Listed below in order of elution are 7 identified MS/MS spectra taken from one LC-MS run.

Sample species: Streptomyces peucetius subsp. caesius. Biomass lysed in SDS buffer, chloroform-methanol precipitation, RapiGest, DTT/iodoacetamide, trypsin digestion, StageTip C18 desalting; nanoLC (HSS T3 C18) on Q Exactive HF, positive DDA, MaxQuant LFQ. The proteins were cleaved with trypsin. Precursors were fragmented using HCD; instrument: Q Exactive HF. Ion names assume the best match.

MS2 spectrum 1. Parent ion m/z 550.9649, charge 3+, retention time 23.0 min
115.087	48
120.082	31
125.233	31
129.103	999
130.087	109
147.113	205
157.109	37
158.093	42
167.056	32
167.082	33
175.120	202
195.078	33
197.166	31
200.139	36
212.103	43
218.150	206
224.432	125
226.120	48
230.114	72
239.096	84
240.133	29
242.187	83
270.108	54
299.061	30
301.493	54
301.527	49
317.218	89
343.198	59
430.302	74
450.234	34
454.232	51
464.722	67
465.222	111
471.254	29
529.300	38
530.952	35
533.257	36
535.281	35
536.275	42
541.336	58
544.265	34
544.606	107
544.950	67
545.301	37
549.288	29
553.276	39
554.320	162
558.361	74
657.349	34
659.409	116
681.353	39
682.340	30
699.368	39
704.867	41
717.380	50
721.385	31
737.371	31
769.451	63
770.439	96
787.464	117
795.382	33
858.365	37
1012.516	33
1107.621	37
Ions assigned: 129.10 is y1-H2O, 218.15 is y2, 147.11 is y1, 787.46 is y7, 659.41 is y6, 130.09 is y1-NH3, 770.44 is y7-NH3, 317.22 is y3, 242.19 is b2, 558.36 is y5, 430.30 is y4, 769.45 is y7-H2O, 343.20 is int(TQL), 541.34 is y5-NH3, 717.38 is b7, 553.28 is y10-NH3 2+, 699.37 is b7-H2O, 529.30 is b5, 200.14 is y2-H2O, 471.25 is int(QTQL)
Rank 1: IKESASTM[+15.9949]QTQLVAK
Probability: 0.99
Mods: oxidation on M8 | Error: +4.3 ppm

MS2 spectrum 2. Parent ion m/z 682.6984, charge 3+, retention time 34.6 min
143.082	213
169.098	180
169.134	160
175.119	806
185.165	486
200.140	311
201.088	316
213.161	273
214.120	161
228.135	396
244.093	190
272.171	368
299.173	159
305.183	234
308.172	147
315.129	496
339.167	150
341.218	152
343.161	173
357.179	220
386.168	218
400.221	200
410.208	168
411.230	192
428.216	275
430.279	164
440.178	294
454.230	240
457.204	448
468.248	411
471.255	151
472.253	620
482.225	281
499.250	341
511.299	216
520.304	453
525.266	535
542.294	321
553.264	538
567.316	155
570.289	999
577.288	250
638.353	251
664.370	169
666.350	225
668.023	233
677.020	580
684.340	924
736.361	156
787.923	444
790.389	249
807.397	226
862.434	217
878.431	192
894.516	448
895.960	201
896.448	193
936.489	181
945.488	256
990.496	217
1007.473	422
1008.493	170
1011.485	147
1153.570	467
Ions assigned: 175.12 is y1, 472.25 is b4, 677.02 is precursor-NH3 3+, 520.30 is y9 2+, 894.52 is y8-NH3, 787.92 is y14 2+, 1007.47 is b9, 542.29 is y5-NH3, 945.49 is y17 2+, 790.39 is b7-NH3, 454.23 is int(EQPV), 807.40 is b7, 511.30 is y9-H2O 2+, 895.96 is y16 2+, 878.43 is b8, 936.49 is b17 2+, 430.28 is y4, 736.36 is b6
Rank 1: RVTDTYAAEQPVRELAAR
Probability: 0.99
Mods: none | Error: +3.9 ppm

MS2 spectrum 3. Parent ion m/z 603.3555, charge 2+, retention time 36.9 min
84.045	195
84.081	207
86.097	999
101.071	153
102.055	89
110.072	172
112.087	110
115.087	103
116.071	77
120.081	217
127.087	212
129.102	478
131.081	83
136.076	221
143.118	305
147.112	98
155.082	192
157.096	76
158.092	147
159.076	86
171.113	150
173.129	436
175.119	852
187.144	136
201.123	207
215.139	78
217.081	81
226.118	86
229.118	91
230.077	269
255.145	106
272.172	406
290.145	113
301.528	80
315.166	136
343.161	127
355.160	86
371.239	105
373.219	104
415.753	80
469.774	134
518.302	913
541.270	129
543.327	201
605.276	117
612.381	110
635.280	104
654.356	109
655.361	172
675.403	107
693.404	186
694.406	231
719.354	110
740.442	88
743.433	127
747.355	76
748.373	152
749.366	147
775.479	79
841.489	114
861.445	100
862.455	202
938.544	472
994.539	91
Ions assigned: 86.10 is immonium L/I, 518.30 is y9 2+, 175.12 is y1, 938.54 is y8, 272.17 is y2, 143.12 is a2, 127.09 is int(GP-CO), 84.05 is immonium Q-NH3, 155.08 is int(GP), 101.07 is immonium Q, 171.11 is b2, 158.09 is y1-NH3, 469.77 is y8 2+, 841.49 is y7, 612.38 is y5, 112.09 is immonium R-NH3, 255.15 is y2-NH3, 371.24 is y3, 740.44 is y6
Rank 1: LGPPTQQIVPR
Probability: 0.99
Mods: none | Error: +3.0 ppm

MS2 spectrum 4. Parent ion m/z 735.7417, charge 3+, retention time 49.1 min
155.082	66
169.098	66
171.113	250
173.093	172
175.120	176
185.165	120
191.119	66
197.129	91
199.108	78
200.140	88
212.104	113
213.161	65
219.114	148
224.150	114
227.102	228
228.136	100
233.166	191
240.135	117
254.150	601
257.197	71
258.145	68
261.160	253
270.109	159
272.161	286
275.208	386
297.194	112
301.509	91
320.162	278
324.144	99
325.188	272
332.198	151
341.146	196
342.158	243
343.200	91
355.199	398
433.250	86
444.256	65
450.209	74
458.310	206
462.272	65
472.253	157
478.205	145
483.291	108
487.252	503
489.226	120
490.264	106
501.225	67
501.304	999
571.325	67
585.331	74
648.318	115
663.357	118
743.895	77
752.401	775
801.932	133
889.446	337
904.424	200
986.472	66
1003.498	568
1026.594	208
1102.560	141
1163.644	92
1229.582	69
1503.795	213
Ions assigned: 501.30 is y4, 752.40 is y15 2+, 254.15 is b3-H2O, 355.20 is int(PEK), 275.21 is y2, 272.16 is b3, 320.16 is int(TAF), 325.19 is b4-H2O, 261.16 is int(FL), 171.11 is b2, 227.10 is int(PE), 1503.80 is y15, 1026.59 is y10, 341.15 is int(PGDA), 233.17 is int(FL-CO), 173.09 is int(TA), 270.11 is int(PGD), 472.25 is b5-H2O, 332.20 is int(AFL), 219.11 is int(AF), 478.21 is int(PGDAH), 801.93 is y16 2+, 185.17 is int(LV-CO), 240.14 is int(EK-H2O), 483.29 is y4-H2O, 490.26 is b5, 228.14 is int(LN), 343.20 is b4, 197.13 is int(VP), 200.14 is int(LN-CO), 199.11 is int(PE-CO), 257.20 is y2-H2O, 258.15 is int(EK), 191.12 is int(AF-CO), 155.08 is int(PG), 213.16 is int(LV), 462.27 is a5
Rank 1: GITAFLVPGDAHGLNAAVPEKK
Probability: 0.90
Mods: none | Error: +3.6 ppm

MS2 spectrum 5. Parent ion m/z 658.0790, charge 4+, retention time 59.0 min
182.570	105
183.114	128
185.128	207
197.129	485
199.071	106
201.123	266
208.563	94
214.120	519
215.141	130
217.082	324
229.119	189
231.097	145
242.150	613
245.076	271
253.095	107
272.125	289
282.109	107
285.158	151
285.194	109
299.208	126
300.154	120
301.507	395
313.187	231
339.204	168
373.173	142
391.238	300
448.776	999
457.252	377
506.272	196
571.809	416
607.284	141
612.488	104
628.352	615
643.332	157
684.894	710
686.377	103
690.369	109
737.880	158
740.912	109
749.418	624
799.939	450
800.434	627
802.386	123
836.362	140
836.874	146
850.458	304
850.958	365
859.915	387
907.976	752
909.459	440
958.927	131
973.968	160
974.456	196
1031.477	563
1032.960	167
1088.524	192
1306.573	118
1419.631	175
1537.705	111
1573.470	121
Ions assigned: 242.15 is b3, 1031.48 is y17 2+, 214.12 is int(AAA), 909.46 is y15 2+, 859.92 is y14 2+, 391.24 is y3, 313.19 is b4, 506.27 is y4, 973.97 is y16 2+, 737.88 is y12 2+, 643.33 is y5, 802.39 is y13 2+, 300.15 is int(ALD), 285.19 is a4
Rank 1: AAVAAALDEVDEFRSAQELHDMLK
Probability: 0.90
Mods: none | Error: +0.6 ppm

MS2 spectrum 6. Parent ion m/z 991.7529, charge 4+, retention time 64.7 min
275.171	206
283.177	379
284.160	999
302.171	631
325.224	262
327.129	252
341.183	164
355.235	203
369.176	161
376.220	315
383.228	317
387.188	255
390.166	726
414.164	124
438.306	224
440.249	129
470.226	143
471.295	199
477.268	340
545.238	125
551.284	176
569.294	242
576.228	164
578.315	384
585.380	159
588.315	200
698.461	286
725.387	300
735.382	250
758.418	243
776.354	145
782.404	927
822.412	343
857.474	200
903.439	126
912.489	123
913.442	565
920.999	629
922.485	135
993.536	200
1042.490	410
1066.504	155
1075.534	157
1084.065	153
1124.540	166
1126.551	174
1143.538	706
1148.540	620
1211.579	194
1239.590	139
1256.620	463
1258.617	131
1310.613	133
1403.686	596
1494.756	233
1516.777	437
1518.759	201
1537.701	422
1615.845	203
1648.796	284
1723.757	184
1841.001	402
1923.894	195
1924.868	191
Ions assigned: 284.16 is b3-H2O, 782.40 is y7, 390.17 is int(EPY), 1143.54 is y10, 302.17 is b3, 921.00 is y16 2+, 1403.69 is y12, 913.44 is y8, 1256.62 is y11, 1516.78 is y13, 1042.49 is y9, 1841.00 is y16, 578.32 is y5, 283.18 is int(PGK), 477.27 is y4, 383.23 is b4-H2O, 376.22 is y3, 725.39 is y6, 698.46 is int(PKVIFL), 325.22 is int(PKV), 387.19 is int(TVGE), 327.13 is int(PND), 569.29 is b6-H2O, 1494.76 is y27 2+, 438.31 is int(PKVI), 275.17 is y2, 1615.85 is y14, 588.32 is int(PGKFSA), 341.18 is int(DPK), 585.38 is int(PKVIF), 1075.53 is y19-NH3 2+, 1084.07 is y19 2+, 1239.59 is y11-NH3, 440.25 is b5-H2O, 414.16 is int(SPND), 912.49 is y16-NH3 2+
Rank 1: TVTVGEPYEPGKFSAFSPNDPKVIFLTEMGFTTTQK
Probability: 0.99
Mods: none | Error: +4.4 ppm

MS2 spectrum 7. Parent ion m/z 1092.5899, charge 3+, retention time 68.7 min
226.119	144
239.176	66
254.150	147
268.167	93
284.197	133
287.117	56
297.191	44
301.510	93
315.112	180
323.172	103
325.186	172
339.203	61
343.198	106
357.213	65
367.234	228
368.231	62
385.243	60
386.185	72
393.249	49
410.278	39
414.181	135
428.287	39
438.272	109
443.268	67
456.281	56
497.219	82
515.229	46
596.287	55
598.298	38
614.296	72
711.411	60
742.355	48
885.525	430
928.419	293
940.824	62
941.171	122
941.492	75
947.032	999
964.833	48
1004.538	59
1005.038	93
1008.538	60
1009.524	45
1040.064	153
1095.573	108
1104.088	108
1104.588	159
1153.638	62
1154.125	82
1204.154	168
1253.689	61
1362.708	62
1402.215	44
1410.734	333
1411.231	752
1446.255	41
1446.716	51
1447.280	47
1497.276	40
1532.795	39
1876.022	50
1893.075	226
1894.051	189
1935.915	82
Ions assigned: 947.03 is y18 2+, 1411.23 is y27 2+ iso1, 885.53 is y8, 1410.73 is y27 2+, 367.23 is b4-H2O, 1893.08 is y18, 315.11 is int(PGC[+57.0215]), 1204.15 is y23 2+, 1104.59 is y21 2+ iso1, 1040.06 is y20 2+, 226.12 is int(APG), 414.18 is int(PGC[+57.0215]V), 284.20 is b3, 438.27 is b5-H2O, 1095.57 is y21-NH3 2+, 1104.09 is y21 2+, 343.20 is int(VATA), 1005.04 is y19 2+ iso1, 614.30 is int(PGC[+57.0215]VTV), 443.27 is y8 2+, 1153.64 is y22 2+, 1253.69 is y24 2+, 385.24 is b4, 1004.54 is y19 2+, 456.28 is b5, 1876.02 is y18-NH3, 515.23 is int(PGC[+57.0215]VT), 1402.22 is y27-NH3 2+, 1446.26 is y28 2+, 428.29 is a5
Rank 1: IVATAPGC[+57.0215]VTVQADPAQVLGEVVDAGAELLRR
Probability: 0.90
Mods: carbamidomethylation on C8 | Error: +4.1 ppm